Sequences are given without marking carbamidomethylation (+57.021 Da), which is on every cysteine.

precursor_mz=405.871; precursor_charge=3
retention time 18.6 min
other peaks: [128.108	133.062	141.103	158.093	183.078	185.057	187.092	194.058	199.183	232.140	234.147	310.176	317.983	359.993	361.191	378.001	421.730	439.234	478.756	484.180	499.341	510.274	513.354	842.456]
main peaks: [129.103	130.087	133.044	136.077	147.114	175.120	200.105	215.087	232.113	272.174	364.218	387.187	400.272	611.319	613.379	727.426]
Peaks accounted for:
| m/z | ion |
|---|---|
| 232.113 | a2 |
| 272.174 | y2 |
| 175.120 | y1 |
| 400.272 | y3 |
| 133.044 | a1 |
| 364.218 | y6^2 |
| 727.426 | y6 |
| 613.379 | y5 |
| 499.341 | y4 |
| 478.756 | y8^2 |
| 421.730 | y7^2 |
| 158.093 | y1-NH3 |
| 842.456 | y7 |
Top candidate: CVNDNNVKPR
Match confidence: near certain, 99%
Molecular formula: C48H82N18O17S
Backbone bonds with an ion: 8 of 9
Precursor neutral mass: 1214.591 Da
Order not shown by the fragments: C1-V2

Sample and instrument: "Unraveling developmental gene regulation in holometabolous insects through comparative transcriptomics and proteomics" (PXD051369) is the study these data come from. This one is from Bombyx mori. Sample details: material: whole animal; time: egg, freshly laid (white); stage: egg. The proteins underwent trypsin digestion. Peptides were fragmented with HCD and the spectra were recorded on Orbitrap Exploris 480.